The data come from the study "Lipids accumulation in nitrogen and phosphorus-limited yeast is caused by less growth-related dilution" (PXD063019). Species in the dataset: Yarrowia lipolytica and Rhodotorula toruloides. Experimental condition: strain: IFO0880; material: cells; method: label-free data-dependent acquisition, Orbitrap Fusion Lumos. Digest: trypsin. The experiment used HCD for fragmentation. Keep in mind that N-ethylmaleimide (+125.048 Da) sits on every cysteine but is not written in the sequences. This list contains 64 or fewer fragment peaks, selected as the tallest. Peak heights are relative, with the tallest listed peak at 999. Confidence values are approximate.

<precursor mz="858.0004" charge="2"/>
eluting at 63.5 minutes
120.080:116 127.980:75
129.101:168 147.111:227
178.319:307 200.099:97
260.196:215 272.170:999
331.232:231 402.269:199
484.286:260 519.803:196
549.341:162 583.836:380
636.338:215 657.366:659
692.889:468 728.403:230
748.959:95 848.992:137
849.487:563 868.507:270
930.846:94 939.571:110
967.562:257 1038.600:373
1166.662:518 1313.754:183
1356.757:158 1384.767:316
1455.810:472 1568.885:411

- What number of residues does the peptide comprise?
  Residues: 17.

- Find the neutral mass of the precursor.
  By the relation M = (m/z − 1.00728) × 2, M is 1713.986 Da.

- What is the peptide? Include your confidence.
  RVLISGAGNVAQFAALK, 0.99

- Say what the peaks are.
  120.080: imm(F)
129.101: y(1)-H2O
147.111: y(1)
260.196: y(2)
331.232: y(3)
402.269: y(4)
484.286: b(10)++
519.803: b(11)++
549.341: y(5)
583.836: b(12)++
657.366: b(13)++
692.889: b(14)++
728.403: b(15)++
848.992: precursor-H2O++
849.487: precursor-NH3++
868.507: b(9)
939.571: a(10)
967.562: b(10)
1038.600: b(11)
1166.662: b(12)
1384.767: b(14)
1455.810: b(15)
1568.885: b(16)

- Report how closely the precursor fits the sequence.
  The deviation from the calculated m/z of 858.0018 is -1.6 ppm.

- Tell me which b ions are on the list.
  b9, b10, b11, b12, b13, b14, b15 and b16.

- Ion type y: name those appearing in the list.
  y1, y2, y3, y4 and y5.

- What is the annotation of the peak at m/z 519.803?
  The ion at m/z 519.803 is b(11)++, corresponding to the first 11 residues (RVLISGAGNVA), charge 2+.